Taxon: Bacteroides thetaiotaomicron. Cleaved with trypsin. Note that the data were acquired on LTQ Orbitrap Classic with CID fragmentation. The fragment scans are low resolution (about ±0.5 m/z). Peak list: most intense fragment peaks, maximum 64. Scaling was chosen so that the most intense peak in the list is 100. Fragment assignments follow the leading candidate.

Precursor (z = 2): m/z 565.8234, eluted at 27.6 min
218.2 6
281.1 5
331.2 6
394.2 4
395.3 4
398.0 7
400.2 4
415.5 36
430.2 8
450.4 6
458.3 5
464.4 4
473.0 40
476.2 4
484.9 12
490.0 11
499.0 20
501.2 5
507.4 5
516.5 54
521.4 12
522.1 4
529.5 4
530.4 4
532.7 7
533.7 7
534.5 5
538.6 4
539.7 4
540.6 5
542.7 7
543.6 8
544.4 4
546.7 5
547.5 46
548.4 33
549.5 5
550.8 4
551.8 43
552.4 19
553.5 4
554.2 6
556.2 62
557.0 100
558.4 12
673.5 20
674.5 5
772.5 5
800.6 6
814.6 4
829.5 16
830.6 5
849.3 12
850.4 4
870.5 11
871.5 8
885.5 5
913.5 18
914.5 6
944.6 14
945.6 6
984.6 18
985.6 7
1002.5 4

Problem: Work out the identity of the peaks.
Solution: 218.2 is y2 +AK | 430.2 is y4 +VI | 558.4 is y5 +K | 673.5 is y6 +D | 772.5 is y7 +V | 829.5 is y8 +G | 415.5 is y8++ | 944.6 is y9 +D | 473.0 is y9++ | 516.5 is y10++ +S | 458.3 is b5 | 913.5 is b9 | 984.6 is b10 +A | 557.0 is precursor-H2O++ | 674.5 is y6 13C | 830.6 is y8 13C | 914.5 is b9 13C | 945.6 is y9 13C | 985.6 is b10 13C

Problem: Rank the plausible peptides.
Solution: VSDGVDKVIAK
Match probability: 99%

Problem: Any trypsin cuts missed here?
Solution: The enzyme failed to cut after K7, giving a count of 1.